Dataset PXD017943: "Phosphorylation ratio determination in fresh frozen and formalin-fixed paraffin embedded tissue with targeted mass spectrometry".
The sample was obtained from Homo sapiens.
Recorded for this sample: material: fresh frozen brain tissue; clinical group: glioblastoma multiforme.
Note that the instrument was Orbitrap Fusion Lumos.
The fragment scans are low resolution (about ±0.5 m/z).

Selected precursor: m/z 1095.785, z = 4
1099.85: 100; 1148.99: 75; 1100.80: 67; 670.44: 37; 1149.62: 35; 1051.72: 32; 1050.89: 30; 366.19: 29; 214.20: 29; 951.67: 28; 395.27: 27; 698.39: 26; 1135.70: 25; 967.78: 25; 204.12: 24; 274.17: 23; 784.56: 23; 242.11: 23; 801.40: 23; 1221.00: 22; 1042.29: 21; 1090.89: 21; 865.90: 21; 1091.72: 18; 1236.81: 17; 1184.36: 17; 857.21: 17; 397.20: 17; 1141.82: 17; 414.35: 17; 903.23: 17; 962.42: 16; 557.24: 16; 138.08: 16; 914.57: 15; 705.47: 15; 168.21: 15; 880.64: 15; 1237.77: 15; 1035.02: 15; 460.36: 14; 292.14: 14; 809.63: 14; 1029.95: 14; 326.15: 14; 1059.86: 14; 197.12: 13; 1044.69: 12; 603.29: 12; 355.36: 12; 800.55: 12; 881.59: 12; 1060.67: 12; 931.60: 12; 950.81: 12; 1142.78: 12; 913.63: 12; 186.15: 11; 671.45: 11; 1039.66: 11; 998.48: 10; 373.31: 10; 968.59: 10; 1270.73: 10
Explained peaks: -
ID: unidentified
Measured neutral mass: 4379.111 Da